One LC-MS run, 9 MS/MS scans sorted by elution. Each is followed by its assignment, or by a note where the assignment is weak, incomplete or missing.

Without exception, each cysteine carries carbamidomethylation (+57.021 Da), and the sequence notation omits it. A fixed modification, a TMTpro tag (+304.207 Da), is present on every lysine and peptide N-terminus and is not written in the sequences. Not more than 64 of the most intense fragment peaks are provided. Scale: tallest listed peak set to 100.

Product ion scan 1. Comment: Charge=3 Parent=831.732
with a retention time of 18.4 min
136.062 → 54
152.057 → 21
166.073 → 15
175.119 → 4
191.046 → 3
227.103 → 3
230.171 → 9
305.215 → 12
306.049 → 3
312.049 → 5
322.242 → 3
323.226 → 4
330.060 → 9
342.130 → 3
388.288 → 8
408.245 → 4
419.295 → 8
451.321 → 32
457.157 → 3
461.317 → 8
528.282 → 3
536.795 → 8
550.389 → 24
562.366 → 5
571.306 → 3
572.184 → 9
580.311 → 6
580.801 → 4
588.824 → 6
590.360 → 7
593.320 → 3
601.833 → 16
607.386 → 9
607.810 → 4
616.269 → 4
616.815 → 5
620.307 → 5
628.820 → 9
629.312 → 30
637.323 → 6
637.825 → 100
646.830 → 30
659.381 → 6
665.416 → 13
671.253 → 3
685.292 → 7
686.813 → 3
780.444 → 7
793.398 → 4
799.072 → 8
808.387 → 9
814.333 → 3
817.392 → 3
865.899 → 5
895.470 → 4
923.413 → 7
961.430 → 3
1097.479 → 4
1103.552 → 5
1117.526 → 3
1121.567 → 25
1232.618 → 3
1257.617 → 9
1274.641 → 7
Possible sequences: {"RES[+79.9663]RQESDPEDDDVK": 0.99}
Fragment annotation: b8-H3PO4^2+ at 637.825; y1 at 451.321; y7 at 1121.567; y2 at 550.389; y3 at 665.416; cleaved tag at 305.215; b11-H3PO4^2+ at 808.387; internal PEDDD at 572.184; precursor-H3PO4^3+ at 799.072; b6-H3PO4^2+ at 536.795; b1 at 461.317; y4 at 780.444; b8-H3PO4 at 1274.641; b2 at 590.360; b13-H3PO4^2+ at 923.413; b3-H3PO4 at 659.381; b7-H3PO4^2+ at 580.311; a2 at 562.366; b12-H3PO4^2+ at 865.899; y7-H2O at 1103.552; b4-H3PO4^2+ at 408.245; y5 at 895.470; internal DPED at 457.157; b8^2+ at 686.813; internal PE at 227.103; internal PEDDDV at 671.253; internal DPE at 342.130

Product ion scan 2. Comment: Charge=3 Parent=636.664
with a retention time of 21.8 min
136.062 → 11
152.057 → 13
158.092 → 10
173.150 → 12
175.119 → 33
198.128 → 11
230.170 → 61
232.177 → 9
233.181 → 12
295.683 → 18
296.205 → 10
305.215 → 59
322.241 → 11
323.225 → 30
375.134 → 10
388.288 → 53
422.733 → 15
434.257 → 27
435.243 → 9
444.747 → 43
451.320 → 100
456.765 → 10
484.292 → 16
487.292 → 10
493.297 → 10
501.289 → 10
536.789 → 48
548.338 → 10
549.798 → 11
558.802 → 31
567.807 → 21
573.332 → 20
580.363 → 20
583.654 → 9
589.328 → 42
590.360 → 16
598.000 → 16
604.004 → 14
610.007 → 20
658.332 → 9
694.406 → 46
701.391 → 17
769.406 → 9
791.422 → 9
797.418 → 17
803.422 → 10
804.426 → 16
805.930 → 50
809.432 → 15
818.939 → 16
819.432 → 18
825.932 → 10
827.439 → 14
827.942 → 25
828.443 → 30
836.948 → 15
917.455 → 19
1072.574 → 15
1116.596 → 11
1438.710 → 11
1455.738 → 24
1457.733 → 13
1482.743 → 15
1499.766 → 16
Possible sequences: {"ERQTS[+79.9663]LDNEK": 0.70, "ERQT[+79.9663]SLDNEK": 0.25}
Fragment annotation (best match): y1 at 451.320; cleaved tag at 305.215; y3 at 694.406; b5-H3PO4^2+ at 444.747; b7-H3PO4^2+ at 558.802; b1 at 434.257; y2 at 580.363; b2-NH3 at 573.332; b2^2+ at 295.683; b3-NH3 at 701.391; b2 at 590.360; y4 at 809.432; precursor-H3PO4^3+ at 604.004; b7-H3PO4 at 1116.596; b6-H3PO4^2+ at 501.289; y4-H2O at 791.422

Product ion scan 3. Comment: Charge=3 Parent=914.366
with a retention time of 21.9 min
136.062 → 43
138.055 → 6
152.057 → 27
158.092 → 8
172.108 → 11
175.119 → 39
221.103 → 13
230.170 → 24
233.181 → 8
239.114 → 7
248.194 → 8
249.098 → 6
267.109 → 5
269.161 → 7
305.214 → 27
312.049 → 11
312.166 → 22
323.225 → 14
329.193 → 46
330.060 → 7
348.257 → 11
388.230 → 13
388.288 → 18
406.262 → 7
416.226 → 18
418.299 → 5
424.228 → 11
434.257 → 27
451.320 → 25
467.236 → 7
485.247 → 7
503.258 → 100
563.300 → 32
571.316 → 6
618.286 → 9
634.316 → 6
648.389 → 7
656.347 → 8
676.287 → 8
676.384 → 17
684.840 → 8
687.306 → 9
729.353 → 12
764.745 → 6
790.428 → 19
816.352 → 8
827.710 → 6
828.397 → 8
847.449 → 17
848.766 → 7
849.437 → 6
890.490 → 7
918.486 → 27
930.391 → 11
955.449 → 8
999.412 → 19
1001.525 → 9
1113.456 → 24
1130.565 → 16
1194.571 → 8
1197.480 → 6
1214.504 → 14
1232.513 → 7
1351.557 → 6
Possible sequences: {"EELNGAM[+15.9949]EHTNS[+79.9663]NES[+79.9663]DSSPGR": 0.50, "EELNGAM[+15.9949]EHT[+79.9663]NSNES[+79.9663]DSSPGR": 0.50}
Fragment annotation (best match): y5 at 503.258; y3 at 329.193; y1 at 175.119; b2 at 563.300; cleaved tag at 305.214; b1 at 434.257; b6 at 918.486; y3-NH3 at 312.166; b4 at 790.428; y4 at 416.226; b3 at 676.384; b5 at 847.449; b8-CH4SO at 1130.565; internal HT-H2O at 221.103; y9-H3PO4 at 930.391; y6 at 618.286; b7-CH4SO at 1001.525; y7-H3PO4 at 687.306; y8-H3PO4 at 816.352; y1-NH3 at 158.092; b8 at 1194.571; a6 at 890.490; a3 at 648.389; y5-H2O at 485.247; a1 at 406.262; internal HT at 239.114; internal EH-H2O at 249.098; internal EH at 267.109

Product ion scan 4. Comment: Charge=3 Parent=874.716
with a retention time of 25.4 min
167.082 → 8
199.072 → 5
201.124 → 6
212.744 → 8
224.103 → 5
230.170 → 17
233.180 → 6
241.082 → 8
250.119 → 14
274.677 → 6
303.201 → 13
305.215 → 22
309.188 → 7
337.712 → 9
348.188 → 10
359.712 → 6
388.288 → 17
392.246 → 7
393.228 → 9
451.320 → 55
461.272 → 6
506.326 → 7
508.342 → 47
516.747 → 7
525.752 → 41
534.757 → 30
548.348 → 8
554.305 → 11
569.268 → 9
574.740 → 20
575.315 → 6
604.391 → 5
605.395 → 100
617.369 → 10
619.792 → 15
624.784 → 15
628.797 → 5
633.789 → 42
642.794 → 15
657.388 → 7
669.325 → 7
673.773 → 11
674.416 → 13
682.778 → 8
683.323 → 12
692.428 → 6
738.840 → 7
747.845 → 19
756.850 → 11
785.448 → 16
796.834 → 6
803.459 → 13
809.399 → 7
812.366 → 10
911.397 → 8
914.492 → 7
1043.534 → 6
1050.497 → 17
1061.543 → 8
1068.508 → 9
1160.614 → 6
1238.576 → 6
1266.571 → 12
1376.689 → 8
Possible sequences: {"SRS[+79.9663]TCGDSEVEEES[+79.9663]PGK": 0.95}
Fragment annotation: y3 at 605.395; y1 at 451.320; y2 at 508.342; b9-H3PO4^2+ at 633.789; b7-H3PO4^2+ at 525.752; cleaved tag at 305.215; b7^2+ at 574.740; b11-H3PO4^2+ at 747.845; b7-H3PO4 at 1050.497; y3^2+ at 303.201; y4-H3PO4 at 674.416; y5-H3PO4 at 803.459; b9-H3PO4 at 1266.571; b10-H3PO4^2+ at 683.323; b9-H2O^2+ at 673.773; b3-H3PO4 at 617.369; b12-H3PO4^2+ at 812.366; b8-H3PO4^2+ at 569.268; y4-H3PO4^2+ at 337.712; b9^2+ at 682.778; b2 at 548.348; y10-H3PO4 at 1376.689; y7-H3PO4 at 1061.543; b3-H3PO4^2+ at 309.188; b1 at 392.246; b4-H3PO4^2+ at 359.712; b2^2+ at 274.677; y8-H3PO4 at 1160.614; b11^2+ at 796.834

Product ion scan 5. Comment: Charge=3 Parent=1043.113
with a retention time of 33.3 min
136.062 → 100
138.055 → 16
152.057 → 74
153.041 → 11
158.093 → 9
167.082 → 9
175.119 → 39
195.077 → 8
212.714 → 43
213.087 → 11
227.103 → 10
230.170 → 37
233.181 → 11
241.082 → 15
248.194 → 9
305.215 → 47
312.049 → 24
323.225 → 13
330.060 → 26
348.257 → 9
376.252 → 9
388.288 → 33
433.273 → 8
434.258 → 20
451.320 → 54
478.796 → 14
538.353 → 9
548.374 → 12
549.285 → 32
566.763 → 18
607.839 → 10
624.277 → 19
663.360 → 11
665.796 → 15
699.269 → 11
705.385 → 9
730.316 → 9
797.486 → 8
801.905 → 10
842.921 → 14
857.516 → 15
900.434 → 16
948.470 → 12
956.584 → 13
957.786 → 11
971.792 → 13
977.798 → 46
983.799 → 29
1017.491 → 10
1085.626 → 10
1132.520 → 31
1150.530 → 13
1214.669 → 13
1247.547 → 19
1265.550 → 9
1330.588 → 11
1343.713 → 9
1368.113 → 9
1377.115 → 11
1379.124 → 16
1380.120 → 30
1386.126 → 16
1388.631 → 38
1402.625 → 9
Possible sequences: {"EDRENS[+79.9663]DDT[+79.9663]EEEEEVSYKR": 0.99}
Fragment annotation: cleaved tag at 305.215; y1 at 175.119; b2 at 549.285; b7-H3PO4 at 1132.520; b1 at 434.258; b8-H3PO4^2+ at 624.277; b8-H3PO4 at 1247.547; b7-H3PO4^2+ at 566.763; y12-H3PO4^2+ at 900.434; y4 at 857.516; y5^2+ at 478.796; y11-H3PO4^2+ at 842.921; y5 at 956.584; y7 at 1214.669; b5 at 948.470; y8-H2O^2+ at 663.360; y6 at 1085.626; y7^2+ at 607.839; b6-H3PO4 at 1017.491; y8 at 1343.713; b3 at 705.385; y1-NH3 at 158.093

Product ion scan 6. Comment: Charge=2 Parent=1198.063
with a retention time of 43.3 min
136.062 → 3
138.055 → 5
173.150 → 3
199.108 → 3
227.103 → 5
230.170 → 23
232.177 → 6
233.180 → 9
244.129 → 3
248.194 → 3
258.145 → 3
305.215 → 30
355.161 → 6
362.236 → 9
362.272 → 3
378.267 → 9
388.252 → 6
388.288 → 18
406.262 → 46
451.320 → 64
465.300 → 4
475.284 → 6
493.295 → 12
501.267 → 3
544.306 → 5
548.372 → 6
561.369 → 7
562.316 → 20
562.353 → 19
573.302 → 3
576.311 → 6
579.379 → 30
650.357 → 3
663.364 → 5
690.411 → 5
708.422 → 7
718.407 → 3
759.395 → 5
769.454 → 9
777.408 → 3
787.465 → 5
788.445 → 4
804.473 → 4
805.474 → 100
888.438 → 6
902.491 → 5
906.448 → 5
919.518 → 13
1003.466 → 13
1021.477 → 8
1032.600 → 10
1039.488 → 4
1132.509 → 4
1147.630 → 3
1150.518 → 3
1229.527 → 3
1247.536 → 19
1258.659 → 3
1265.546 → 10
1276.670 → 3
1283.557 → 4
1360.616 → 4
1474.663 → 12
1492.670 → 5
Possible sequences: {"TSS[+79.9663]TNEDEDLNPEQK": 0.75, "TSST[+79.9663]NEDEDLNPEQK": 0.25}
Fragment annotation (best match): y4 at 805.474; y1 at 451.320; b1 at 406.262; y2 at 579.379; cleaved tag at 305.215; b3-H3PO4 at 562.316; y2-NH3 at 562.353; y5 at 919.518; b2 at 493.295; y6 at 1032.600; b9-H3PO4 at 1265.546; a1 at 378.267; b7-H3PO4 at 1021.477; y3 at 708.422; y2-H2O at 561.369; internal PEQ at 355.161; b2-H2O at 475.284; b4-H3PO4 at 663.364; y4-H2O at 787.465; internal PE at 227.103; y3-H2O at 690.411; b11-H3PO4 at 1492.670; b6-H3PO4 at 906.448; y5-NH3 at 902.491; y4-NH3 at 788.445; a2 at 465.300; b5-H3PO4 at 777.408; internal PE-CO at 199.108; y7 at 1147.630; y8 at 1276.670; y8-H2O at 1258.659; b8-H3PO4 at 1150.518

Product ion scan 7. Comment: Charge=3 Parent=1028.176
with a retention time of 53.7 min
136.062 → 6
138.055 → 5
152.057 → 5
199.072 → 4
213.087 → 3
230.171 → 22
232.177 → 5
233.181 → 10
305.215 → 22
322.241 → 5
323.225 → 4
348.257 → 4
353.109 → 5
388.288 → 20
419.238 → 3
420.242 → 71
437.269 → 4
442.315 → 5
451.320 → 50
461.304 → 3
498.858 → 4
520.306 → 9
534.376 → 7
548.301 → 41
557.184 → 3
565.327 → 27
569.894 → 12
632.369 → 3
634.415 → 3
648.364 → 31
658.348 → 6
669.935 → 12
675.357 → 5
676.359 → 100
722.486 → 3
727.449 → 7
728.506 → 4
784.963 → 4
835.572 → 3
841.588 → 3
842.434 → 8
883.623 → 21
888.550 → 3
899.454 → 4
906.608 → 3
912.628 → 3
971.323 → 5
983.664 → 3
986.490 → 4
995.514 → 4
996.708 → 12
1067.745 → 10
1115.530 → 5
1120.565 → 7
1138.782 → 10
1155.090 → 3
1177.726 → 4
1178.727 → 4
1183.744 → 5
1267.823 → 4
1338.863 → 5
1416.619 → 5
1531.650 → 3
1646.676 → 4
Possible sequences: {"DQQPS[+79.9663]GSEGEDDDAEAALKK": 0.70, "DQQPSGS[+79.9663]EGEDDDAEAALKK": 0.30}
Fragment annotation (best match): b3 at 676.359; b1 at 420.242; y1 at 451.320; b2 at 548.301; a3 at 648.364; cleaved tag at 305.215; y2 at 883.623; y3 at 996.708; y7^2+ at 669.935; y5^2+ at 569.894; y4 at 1067.745; y5 at 1138.782; a2 at 520.306; b5-H3PO4 at 842.434; y4^2+ at 534.376; y8^2+ at 727.449; b3-H2O at 658.348; y7 at 1338.863; y2^2+ at 442.315; b8-H3PO4 at 1115.530; b11-H3PO4 at 1416.619; b13-H3PO4 at 1646.676; b6-H3PO4 at 899.454; b7-H3PO4 at 986.490; y3^2+ at 498.858; y9^2+ at 784.963; y6 at 1267.823; precursor-H3PO4^3+ at 995.514; y17-H3PO4^2+ at 1155.090; y6^2+ at 634.415; b12-H3PO4 at 1531.650

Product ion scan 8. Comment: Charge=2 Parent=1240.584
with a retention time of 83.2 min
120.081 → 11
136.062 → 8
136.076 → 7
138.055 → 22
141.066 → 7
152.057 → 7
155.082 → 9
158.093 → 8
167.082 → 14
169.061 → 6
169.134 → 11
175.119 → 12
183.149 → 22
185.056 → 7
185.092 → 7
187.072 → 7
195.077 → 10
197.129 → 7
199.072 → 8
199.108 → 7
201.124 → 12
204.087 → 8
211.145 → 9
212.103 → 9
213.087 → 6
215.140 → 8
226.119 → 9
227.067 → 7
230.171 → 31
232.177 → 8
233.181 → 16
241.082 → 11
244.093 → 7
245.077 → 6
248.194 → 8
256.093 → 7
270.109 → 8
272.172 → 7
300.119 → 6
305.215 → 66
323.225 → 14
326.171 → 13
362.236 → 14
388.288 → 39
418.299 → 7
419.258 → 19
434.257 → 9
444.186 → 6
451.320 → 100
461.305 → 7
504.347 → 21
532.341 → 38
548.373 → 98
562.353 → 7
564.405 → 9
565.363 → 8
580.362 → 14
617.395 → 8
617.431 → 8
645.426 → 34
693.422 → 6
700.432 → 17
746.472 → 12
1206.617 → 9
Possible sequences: {"GGLLTSEEDS[+79.9663]GFSTS[+79.9663]PK": 0.45, "GGLLTSEEDSGFS[+79.9663]TS[+79.9663]PK": 0.25, "GGLLTSEEDSGFST[+79.9663]S[+79.9663]PK": 0.20}
Fragment annotation (best match): y1 at 451.320; y2 at 548.373; cleaved tag at 305.215; b3 at 532.341; b4 at 645.426; a3 at 504.347; b2 at 419.258; b1 at 362.236; b5 at 746.472; imm(F) at 120.081; b9 at 1206.617; y3-H3PO4 at 617.395; a4 at 617.431

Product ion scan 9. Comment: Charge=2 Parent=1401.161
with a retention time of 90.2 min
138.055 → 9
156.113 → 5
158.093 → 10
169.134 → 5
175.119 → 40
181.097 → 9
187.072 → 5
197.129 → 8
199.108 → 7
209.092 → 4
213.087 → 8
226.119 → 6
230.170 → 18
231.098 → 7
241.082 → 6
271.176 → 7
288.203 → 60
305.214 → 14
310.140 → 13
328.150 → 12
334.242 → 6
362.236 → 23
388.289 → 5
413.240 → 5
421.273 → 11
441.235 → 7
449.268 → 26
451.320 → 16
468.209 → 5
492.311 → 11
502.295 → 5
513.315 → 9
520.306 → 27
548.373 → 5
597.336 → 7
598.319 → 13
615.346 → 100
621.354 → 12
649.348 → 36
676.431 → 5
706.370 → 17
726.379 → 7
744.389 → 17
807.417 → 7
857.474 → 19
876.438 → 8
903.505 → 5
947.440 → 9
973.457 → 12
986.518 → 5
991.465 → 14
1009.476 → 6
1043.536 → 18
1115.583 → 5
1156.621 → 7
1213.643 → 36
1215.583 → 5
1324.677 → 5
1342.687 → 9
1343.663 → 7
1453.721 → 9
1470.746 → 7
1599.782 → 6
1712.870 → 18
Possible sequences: {"GSAEGTS[+79.9663]DLEQEGLGEIEPTEIR": 0.98}
Fragment annotation: y5 at 615.346; y2 at 288.203; y1 at 175.119; b4 at 649.348; y11 at 1213.643; b3 at 520.306; b2 at 449.268; b1 at 362.236; y7 at 857.474; y9 at 1043.536; y15 at 1712.870; b5 at 706.370; y6 at 744.389; cleaved tag at 305.214; b8-H3PO4 at 991.465; y5-NH3 at 598.319; internal EPT-H2O at 310.140; a4 at 621.354; internal EPT at 328.150; a3 at 492.311; a2 at 421.273; y1-NH3 at 158.093; y13-NH3 at 1453.721; y12 at 1342.687; internal PT-H2O at 181.097; b7-H3PO4 at 876.438; internal TE-H2O at 213.087; y6-H2O at 726.379; internal TE at 231.098; y2-NH3 at 271.176; b6 at 807.417; internal PT at 199.108; y13 at 1470.746; internal IEPT at 441.235; y5-H2O at 597.336; y10 at 1156.621; y14 at 1599.782; a1 at 334.242; b3-H2O at 502.295; internal LGEI at 413.240; internal EG at 187.072; y8 at 986.518; y12-H2O at 1324.677

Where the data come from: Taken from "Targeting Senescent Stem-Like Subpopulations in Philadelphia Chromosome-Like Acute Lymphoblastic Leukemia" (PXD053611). Source organism: Mus musculus. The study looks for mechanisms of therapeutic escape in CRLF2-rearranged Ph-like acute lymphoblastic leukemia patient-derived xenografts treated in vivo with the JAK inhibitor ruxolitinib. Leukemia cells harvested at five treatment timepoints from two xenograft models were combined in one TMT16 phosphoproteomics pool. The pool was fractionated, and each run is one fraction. Cells were lysed, digested, desalted and labelled with TMT16, then pooled. The pool was separated by high-pH HPLC into 40 fractions concatenated to 20. Phosphopeptides were enriched with TiO2 and analysed on a Q Exactive HF. The peptides come from proteins digested with trypsin. Instrument: Q Exactive HF, HCD.